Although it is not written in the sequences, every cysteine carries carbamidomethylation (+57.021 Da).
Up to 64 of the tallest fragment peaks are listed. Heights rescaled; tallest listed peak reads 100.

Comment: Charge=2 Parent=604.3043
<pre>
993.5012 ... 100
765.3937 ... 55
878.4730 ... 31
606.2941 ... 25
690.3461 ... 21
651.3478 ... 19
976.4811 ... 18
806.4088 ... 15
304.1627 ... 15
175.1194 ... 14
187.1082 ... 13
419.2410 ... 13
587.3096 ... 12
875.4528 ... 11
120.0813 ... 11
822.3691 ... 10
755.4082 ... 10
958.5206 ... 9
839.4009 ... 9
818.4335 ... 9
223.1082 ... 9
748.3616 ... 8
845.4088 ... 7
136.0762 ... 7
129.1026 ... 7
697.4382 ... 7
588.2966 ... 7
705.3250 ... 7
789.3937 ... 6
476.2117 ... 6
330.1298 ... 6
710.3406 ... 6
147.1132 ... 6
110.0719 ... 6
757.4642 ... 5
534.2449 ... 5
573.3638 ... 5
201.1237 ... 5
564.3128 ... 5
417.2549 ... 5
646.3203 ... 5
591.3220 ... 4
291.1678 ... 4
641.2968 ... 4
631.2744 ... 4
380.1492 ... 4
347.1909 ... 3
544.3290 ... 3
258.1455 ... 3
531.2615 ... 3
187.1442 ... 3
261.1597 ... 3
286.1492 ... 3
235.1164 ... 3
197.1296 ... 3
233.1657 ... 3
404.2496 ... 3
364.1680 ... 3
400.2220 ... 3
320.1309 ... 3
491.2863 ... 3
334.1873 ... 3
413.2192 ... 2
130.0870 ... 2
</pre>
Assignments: immonium F 120.0813 | y1 175.1194 | a2 187.1082 | internal-FL-CO 233.1657 | internal-FL 261.1597 | y2-H2O 286.1492 | y2 304.1627 | b3 330.1298 | y3-NH3 400.2220 | y4 564.3128 | y5 651.3478 | y6-NH3 748.3616 | y6 765.3937 | y7 878.4730 | y8-NH3 976.4811 | y8 993.5012
Putative peptide: DVDLNSFLER
Chance of being right: 0.99
Elemental formula: C52H82N14O19 | Theoretical neutral mass: 1206.5881 Da | Precursor mass error: +4.9 ppm

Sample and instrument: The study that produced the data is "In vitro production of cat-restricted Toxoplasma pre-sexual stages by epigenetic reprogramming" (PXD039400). The study's record names Homo sapiens and Toxoplasma gondii RH. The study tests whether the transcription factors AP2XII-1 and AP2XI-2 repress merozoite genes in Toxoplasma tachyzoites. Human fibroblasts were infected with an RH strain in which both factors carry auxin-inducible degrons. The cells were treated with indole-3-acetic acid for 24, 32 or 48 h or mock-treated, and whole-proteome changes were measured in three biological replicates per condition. Sample details: strain: RH AP2XII-1 mAID / AP2XI-2 mAID; material: infected human foreskin fibroblast cells; genotype: AP2XII-1 and AP2XI-2 conditional double knockdown (auxin-inducible degron); treatment: indole-3-acetic acid (AP2 depletion); time: 48 h; medium: DMEM with 10% fetal bovine serum. Peptides were generated by digestion with trypsin. The experiment used Q Exactive HF as its mass spectrometer.